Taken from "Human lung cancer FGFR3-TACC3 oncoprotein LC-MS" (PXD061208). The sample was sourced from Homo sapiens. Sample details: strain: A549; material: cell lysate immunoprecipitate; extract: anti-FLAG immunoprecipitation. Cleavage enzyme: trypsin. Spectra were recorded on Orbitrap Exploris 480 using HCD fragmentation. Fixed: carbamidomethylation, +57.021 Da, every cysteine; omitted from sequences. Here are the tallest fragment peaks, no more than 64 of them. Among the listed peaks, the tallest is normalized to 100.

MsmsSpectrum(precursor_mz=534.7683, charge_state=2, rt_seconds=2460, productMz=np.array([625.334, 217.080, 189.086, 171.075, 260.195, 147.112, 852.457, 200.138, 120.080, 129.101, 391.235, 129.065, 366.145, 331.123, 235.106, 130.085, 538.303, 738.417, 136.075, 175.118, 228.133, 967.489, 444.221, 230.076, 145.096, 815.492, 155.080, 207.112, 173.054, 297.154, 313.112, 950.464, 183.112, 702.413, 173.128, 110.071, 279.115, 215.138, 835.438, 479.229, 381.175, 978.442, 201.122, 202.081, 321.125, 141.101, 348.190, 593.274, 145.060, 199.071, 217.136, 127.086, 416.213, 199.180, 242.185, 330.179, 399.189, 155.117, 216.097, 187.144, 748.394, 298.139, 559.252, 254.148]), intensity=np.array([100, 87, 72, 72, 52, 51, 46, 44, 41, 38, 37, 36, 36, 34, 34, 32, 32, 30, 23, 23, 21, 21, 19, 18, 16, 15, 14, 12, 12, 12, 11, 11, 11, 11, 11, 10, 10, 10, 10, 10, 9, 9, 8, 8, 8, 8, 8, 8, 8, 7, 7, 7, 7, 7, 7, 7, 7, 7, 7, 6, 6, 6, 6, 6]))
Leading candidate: TDNISFMLK - high
Modifications: none
Elemental formula: C47H77N11O15S
Cleavages seen: 8 of 8
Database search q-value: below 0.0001
Source protein: Tyrosine-protein kinase JAK1 (JAK1, P23458)
Position in protein: 533-541
Organism: Homo sapiens
Precursor neutral mass: 1067.522 Da
Order not fixed by the main ion series: none
Annotated peaks: 120.080 -> imm. F, 129.101 -> y1-H2O, 130.085 -> y1-NH3, 147.112 -> y1, 173.128 -> int IS-CO, 183.112 -> int IS-H2O, 189.086 -> a2, 199.071 -> b2-H2O, 200.138 -> int NI-CO, 201.122 -> int IS, 202.081 -> int DN-CO, 207.112 -> int SF-CO, 217.080 -> b2, 228.133 -> int NI, 230.076 -> int DN, 235.106 -> int SF, 242.185 -> y2-H2O, 260.195 -> y2, 279.115 -> int FM, 313.112 -> b3-H2O, 330.179 -> int ISF-H2O, 331.123 -> b3, 348.190 -> int ISF, 366.145 -> int SFM, 391.235 -> y3, 479.229 -> int ISFM, 538.303 -> y4, 625.334 -> y5, 738.417 -> y6, 835.438 -> y7-NH3, 852.457 -> y7, 950.464 -> y8-NH3, 967.489 -> y8